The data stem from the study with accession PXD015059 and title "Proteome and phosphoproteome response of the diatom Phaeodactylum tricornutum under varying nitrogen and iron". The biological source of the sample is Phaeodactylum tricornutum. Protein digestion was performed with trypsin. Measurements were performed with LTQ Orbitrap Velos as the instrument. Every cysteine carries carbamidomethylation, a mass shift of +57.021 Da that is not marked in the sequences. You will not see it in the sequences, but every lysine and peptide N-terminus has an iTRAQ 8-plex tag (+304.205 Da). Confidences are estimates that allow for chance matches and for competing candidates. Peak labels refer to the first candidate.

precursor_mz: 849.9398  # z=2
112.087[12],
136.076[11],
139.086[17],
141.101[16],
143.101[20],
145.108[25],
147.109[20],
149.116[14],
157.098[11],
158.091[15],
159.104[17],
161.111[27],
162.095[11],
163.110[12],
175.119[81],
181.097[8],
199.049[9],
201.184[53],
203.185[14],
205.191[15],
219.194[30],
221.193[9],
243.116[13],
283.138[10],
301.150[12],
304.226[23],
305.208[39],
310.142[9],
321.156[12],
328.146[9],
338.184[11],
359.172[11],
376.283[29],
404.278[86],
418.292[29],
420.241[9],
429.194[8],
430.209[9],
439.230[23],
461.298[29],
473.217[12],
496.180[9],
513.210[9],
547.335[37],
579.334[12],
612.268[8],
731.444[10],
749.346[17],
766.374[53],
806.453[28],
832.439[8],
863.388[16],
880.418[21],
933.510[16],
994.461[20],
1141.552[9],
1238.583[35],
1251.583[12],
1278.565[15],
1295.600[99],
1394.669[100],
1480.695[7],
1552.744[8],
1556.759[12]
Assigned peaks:
y1+: 175.12
y2+: 338.18
y3+: 439.23
y6+: 766.37
y7+: 880.42
y8+: 994.46
y10+: 1238.58
y11+: 1295.60
b1+: 404.28
b2+: 461.30
b6+: 933.51
y1-NH3+: 158.09
y2-NH3+: 321.16
y6-NH3+: 749.35
y7-NH3+: 863.39
y11-NH3+: 1278.57
a1+: 376.28
internal PFN: 359.17
internal PFNN: 473.22
imm R-NH3: 112.09
imm Y: 136.08
Best hit: VGPFNNPTETYR
Chance of being right: 0.99
Lower-ranked matches: -
Modified residues: only the fixed ones; Monoisotopic mass: 1697.8680 Da; Precursor error: -1.7 ppm; Intensity explained: 45%; Bond coverage: 8 of 11; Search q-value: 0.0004; Protein match: Transmembrane 9 superfamily member (PHATRDRAFT_13662, B7G2V6); Observed mass: 1697.865 Da; Residues whose order the peaks leave open: P3-F4, P7-E9